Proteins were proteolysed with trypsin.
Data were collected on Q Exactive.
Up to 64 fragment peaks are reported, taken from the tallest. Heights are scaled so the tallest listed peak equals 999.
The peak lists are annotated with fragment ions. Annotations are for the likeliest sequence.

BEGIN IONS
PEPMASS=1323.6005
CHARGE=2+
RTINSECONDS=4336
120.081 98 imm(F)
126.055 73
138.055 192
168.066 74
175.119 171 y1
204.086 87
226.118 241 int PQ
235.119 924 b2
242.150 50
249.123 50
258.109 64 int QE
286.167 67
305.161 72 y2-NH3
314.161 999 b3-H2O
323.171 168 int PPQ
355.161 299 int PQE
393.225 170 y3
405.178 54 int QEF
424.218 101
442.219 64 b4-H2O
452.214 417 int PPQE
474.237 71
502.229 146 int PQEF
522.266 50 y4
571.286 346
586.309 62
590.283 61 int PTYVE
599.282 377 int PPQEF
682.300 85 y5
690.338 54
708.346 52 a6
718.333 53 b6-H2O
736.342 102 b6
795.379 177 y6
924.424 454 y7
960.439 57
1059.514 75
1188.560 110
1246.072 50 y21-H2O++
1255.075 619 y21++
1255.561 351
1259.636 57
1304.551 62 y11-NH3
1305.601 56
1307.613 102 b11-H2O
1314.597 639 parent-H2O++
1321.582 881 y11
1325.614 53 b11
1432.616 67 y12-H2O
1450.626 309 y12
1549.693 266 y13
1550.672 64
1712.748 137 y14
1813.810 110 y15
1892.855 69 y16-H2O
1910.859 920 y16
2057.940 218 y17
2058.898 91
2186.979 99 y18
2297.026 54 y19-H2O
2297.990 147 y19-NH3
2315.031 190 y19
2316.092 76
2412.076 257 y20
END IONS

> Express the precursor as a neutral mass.
2645.186 Da; that is (m/z − 1.00728) times 2.

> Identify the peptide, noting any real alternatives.
1. HPPQEFPTYVEPANDEIC(+57.02)EAFR: confident, 99%

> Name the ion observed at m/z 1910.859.
The ion y16 accounts for m/z 1910.859: the last 16 residues (PTYVEPANDEICEAFR), charge 1+.

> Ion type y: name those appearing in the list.
y1, y3, y4, y5, y6, y7, y11, y12, y13, y14, y15, y16, y17, y18, y19, y20 and y21.